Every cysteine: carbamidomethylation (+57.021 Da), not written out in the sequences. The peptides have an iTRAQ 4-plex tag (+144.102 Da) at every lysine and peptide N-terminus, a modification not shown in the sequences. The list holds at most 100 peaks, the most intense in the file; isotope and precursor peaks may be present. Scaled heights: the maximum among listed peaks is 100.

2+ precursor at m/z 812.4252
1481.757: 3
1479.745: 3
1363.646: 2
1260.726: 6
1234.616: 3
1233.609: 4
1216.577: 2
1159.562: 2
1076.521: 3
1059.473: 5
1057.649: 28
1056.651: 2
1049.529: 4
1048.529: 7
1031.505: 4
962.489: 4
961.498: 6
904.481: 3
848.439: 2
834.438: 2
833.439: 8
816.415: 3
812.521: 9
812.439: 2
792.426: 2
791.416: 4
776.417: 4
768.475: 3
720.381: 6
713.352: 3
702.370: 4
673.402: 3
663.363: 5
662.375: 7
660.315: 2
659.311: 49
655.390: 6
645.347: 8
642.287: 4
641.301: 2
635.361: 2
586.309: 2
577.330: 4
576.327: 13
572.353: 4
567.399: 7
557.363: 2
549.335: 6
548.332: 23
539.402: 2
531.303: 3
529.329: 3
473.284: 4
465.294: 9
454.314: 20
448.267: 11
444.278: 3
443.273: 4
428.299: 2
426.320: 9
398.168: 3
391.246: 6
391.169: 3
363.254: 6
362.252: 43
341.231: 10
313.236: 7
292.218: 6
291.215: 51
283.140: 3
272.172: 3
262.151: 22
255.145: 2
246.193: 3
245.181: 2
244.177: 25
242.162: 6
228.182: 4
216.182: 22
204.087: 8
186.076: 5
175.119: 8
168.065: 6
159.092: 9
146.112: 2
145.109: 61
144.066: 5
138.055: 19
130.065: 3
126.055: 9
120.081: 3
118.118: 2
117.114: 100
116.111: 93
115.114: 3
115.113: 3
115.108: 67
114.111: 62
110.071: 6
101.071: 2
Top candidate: VFGQSGAGNNWAK
Estimated probability: 0.99
Formula: C67[13C]6H110N20[15N]2O20 | Calculated monoisotopic mass: 1622.8409 Da | Intensity explained: 69% | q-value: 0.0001 | Precursor neutral mass: 1622.836 Da | Residues whose order the peaks leave open: none
Fragment assignments: 101.071 is imm. Q | 114.111 is tag reporter | 115.108 is tag reporter | 115.113 is tag reporter | 115.114 is tag reporter | 116.111 is tag reporter | 117.114 is tag reporter | 118.118 is tag reporter isotope | 120.081 is imm. F | 145.109 is tag ion | 146.112 is tag ion isotope | 159.092 is imm. W | 216.182 is a1 | 244.177 is b1 | 245.181 is b1 isotope | 291.215 is y1 | 292.218 is y1 isotope | 362.252 is y2 | 363.254 is y2 isotope | 391.246 is b2 | 448.267 is b3 | 531.303 is y3-NH3 | 548.332 is y3 | 549.335 is y3 isotope | 576.327 is b4 | 577.330 is b4 isotope | 635.361 is a5 | 645.347 is b5-H2O | 662.375 is y4 | 663.363 is b5 | 702.370 is b6-H2O | 720.381 is b6 | 776.417 is y5 | 791.416 is b7 | 792.426 is b7 isotope | 816.415 is y6-NH3 | 833.439 is y6 | 834.438 is y6 isotope | 848.439 is b8 | 904.481 is y7 | 961.498 is y8 | 962.489 is b9 | 1031.505 is y9-NH3 | 1048.529 is y9 | 1049.529 is y9 isotope | 1076.521 is b10 | 1159.562 is y10-NH3 | 1216.577 is y11-NH3 | 1233.609 is y11 | 1234.616 is y11 isotope | 1363.646 is y12-NH3

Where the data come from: In terms of species, the sample is from Mus musculus. Sample conditions: material: sperm; itraq mix: Cmtm4 knockout and wild type. The peptides come from proteins digested with trypsin. Tandem mass spectra were obtained on Q Exactive.